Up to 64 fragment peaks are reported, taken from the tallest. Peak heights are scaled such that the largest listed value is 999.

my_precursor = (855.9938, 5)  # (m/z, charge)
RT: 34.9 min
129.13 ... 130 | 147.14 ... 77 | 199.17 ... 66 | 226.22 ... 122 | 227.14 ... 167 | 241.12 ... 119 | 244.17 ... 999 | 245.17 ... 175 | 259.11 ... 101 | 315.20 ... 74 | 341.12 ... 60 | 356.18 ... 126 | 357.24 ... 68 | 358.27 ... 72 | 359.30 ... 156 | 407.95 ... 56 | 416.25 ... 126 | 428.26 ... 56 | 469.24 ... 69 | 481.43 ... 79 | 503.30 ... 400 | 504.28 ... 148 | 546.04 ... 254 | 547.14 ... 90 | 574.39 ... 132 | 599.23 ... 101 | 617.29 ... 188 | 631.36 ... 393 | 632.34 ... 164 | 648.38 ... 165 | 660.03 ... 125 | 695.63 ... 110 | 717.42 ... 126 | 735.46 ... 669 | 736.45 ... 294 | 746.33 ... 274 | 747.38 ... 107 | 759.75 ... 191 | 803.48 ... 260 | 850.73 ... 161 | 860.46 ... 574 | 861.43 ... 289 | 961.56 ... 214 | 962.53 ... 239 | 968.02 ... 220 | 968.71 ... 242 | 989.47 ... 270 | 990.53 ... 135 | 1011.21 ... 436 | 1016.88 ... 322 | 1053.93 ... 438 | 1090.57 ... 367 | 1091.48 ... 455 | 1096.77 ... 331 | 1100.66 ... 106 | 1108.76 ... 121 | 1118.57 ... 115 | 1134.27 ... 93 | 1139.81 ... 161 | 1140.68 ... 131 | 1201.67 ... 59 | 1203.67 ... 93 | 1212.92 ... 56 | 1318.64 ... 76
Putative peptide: VRQYTSPEEIDAQLQAEKQKANEEDEQEEGGDGASGDPK 0.99
Mods: none; Formula: C175H275N51O74; Mass error: +0.1 ppm; Cleavages seen: 21 of 38; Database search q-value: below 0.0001; Species: Mus musculus; Observed mass: 4274.933 Da
Peak annotations: 244.17 is y2, 735.46 is b6, 860.46 is y10, 1053.93 is b27^3+, 1011.21 is b26^3+, 503.30 is y5, 631.36 is y7, 1090.57 is b9, 1096.77 is b28^3+, 736.45 is b6 isotope, 861.43 is y10 isotope, 746.33 is y8, 989.47 is y11, 803.48 is y9, 546.04 is b9^2+, 961.56 is b8, 759.75 is b13^2+, 227.14 is y2-NH3, 648.38 is b5, 632.34 is y7 isotope, 1139.81 is b29^3+, 359.30 is y3, 504.28 is y5 isotope, 990.53 is y11 isotope, 574.39 is y6, 717.42 is b6-H2O, 416.25 is y4, 660.03 is b11^2+, 226.22 is y2-H2O, 1118.57 is y12, 695.63 is b12^2+, 747.38 is y8 isotope, 1203.67 is b10, 481.43 is b8^2+, 147.14 is y1, 1318.64 is b11, 341.12 is y3-H2O

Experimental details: Taxonomy: Mus musculus. Conditions of this sample: strain: TX1072 female embryonic stem cell line or derived clone; material: embryonic stem cell nuclear extract; extract: anti-FLAG immunoprecipitation, on-bead digest. Digestion protease: trypsin. Instrument used: Orbitrap Fusion. Fragmentation used: HCD. The fragment scans are low resolution (about ±0.5 m/z).